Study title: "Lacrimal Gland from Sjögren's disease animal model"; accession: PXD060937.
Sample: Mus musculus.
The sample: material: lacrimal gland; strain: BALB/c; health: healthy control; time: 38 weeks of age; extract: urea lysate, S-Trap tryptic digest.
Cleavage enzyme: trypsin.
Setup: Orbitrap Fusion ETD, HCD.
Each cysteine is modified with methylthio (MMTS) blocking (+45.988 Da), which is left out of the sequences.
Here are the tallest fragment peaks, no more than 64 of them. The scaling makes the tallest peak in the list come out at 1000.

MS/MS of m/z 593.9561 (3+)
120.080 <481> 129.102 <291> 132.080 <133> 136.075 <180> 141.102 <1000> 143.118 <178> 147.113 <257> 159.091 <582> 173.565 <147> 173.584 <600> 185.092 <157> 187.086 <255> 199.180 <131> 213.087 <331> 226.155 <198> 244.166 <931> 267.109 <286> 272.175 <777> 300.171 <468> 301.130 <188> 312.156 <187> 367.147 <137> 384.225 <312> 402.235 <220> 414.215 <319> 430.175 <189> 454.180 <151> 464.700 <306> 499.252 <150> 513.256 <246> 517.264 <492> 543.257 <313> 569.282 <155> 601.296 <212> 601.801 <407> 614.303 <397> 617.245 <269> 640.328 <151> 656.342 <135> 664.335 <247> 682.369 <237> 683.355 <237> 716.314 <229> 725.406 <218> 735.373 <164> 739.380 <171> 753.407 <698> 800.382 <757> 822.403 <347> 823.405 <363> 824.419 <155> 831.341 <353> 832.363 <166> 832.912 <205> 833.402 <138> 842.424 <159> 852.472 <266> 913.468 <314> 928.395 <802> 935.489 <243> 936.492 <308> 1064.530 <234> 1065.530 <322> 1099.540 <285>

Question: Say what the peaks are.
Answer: [(120.08, "Imm-F"), (129.10, "y1-H2O"), (136.08, "Imm-Y"), (147.11, "y1"), (187.09, "b2-H2O"), (312.16, "int VPD"), (367.15, "y3"), (454.18, "y4"), (464.70, "y8²⁺"), (569.28, "b6"), (617.25, "y5"), (682.37, "b7"), (716.31, "y6"), (753.41, "b8"), (831.34, "y7"), (852.47, "b9"), (928.40, "y8")]

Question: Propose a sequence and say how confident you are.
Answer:
- GFGHIGIAVPDVYSACK, very strong, 99%